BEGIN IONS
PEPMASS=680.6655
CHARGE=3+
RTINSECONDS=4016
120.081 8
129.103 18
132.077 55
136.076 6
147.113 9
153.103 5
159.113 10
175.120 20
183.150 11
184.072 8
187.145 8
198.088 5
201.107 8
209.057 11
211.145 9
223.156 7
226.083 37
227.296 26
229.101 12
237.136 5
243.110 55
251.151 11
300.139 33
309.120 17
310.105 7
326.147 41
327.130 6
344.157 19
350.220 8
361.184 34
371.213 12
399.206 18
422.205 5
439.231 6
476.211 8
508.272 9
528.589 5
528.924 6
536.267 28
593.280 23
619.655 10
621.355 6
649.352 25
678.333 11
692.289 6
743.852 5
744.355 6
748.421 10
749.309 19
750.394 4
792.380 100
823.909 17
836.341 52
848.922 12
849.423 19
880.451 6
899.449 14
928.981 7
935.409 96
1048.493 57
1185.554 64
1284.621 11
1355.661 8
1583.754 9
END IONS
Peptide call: NQTLPMAVHIVSGSEDGER - 99%
PTMs: none | Chemical formula: C84H138N26O31S | Mass error: +0.2 ppm | Explained intensity: 76% | Cleavages seen: 15 of 18 | Order taken from the database: N1-Q2, S14-E15, G17-E18
Peaks accounted for: 175.12 (y1 +R), 361.18 (y3 +GE), 476.21 (y4 +D), 692.29 (y6 +SE), 749.31 (y7 +G), 836.34 (y8 +S), 935.41 (y9 +V), 1048.49 (y10 +I), 1185.55 (y11 +H), 593.28 (y11^2), 1284.62 (y12 +V), 1355.66 (y13 +A), 678.33 (y13^2), 743.85 (y14^2 +M), 1583.75 (y15 +P), 792.38 (y15^2), 848.92 (y16^2 +L), 899.45 (y17^2 +T), 243.11 (b2 +NQ), 344.16 (b3 +T), 226.08 (b2-NH3), 326.15 (b3-H2O), 327.13 (b3-NH3), 439.23 (b4-H2O), 183.15 (LP-CO internal), 201.11 (PM-CO internal), 211.15 (LP internal), 223.16 (HI-CO internal), 229.10 (PM internal), 237.14 (VH internal), 251.15 (HI internal), 300.14 (PMA internal), 350.22 (VHI internal), 399.21 (PMAV internal), 536.27 (PMAVH internal), 649.35 (PMAVHI internal), 744.36 (y14^2 13C), 849.42 (y16^2 13C)

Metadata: The sample was taken from Arabidopsis thaliana. Conditions of this sample: strain: Col-0; material: seedlings, 7-day-old; extract: streptavidin pull-down of biotinylated proteins, on-bead trypsin digest. The digesting enzyme was trypsin. Instrument: Orbitrap Exploris 480 (fragmentation by HCD).